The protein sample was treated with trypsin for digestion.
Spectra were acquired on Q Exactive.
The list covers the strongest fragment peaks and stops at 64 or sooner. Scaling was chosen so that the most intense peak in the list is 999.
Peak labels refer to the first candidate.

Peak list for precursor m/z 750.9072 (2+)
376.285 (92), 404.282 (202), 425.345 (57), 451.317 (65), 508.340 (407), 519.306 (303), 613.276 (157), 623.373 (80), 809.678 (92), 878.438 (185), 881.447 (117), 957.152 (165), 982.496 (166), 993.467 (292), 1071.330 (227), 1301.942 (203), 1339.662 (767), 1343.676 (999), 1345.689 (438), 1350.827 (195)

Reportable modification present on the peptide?
Yes. Modification list: a TMTpro tag on the N-terminus and a TMTpro tag on K8.

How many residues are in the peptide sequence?
8 residues.

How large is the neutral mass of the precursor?
The calculation (m/z − 1.00728) × 2 returns 1499.800 Da.

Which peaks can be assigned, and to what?
| m/z | ion |
|---|---|
| 451.317 | y1 |
| 508.340 | y2 |
| 623.373 | y3 |
| 881.447 | y5 |
| 982.496 | y6 |
| 404.282 | b1 |
| 519.306 | b2 |
| 878.438 | b5 |
| 993.467 | b6 |
| 376.285 | a1 |

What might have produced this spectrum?
- [TMTpro]-VDTEEDGK[TMTpro] - 99%

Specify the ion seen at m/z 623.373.
Peak at m/z 623.373, assigned y3: the last 3 residues (DGK), charge 1+.